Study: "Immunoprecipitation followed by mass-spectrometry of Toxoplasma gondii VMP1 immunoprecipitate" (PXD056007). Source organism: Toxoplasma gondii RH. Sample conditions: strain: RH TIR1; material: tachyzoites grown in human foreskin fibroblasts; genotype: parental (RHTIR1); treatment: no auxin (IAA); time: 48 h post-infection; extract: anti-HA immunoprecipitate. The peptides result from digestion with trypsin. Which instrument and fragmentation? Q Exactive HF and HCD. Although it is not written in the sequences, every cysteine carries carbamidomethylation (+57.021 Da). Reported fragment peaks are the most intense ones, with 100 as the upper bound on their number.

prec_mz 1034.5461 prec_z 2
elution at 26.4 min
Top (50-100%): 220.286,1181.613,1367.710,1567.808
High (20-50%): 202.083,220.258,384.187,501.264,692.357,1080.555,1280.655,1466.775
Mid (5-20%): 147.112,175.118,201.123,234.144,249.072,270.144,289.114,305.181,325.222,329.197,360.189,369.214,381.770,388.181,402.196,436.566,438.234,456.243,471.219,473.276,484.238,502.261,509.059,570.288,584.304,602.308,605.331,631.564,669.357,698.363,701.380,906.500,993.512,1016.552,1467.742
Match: LSSNVTVSVTSSTISSNVASK
P(correct): 99%
Mass error: +3.9 ppm | Matched intensity: 65% | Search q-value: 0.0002 | Taxon: Homo sapiens | Neutral mass: 2067.078 Da | Cleavage: one end was not made by the enzyme | Order not fixed by the main ion series: L1-S2, S3-N4, T13-I14, S16-V18
Peak identities: y1 = 147.112 | y2 = 234.144 | y3 = 305.181 | y6 = 605.331 | y7 = 692.357 | y9 = 906.500 | y10 = 993.512 | y11 = 1080.555 | y12 = 1181.613 | y13 = 1280.655 | y14 = 1367.710 | y15 = 1466.775 | y16 = 1567.808 | b2 = 201.123 | b4 = 402.196 | b5 = 501.264 | b6 = 602.308 | b7 = 701.380 | b3-H2O = 270.144 | b4-H2O = 384.187 | b5-NH3 = 484.238 | b6-H2O = 584.304 | int SN = 202.083 | int SSN = 289.114 | int SSNV = 388.181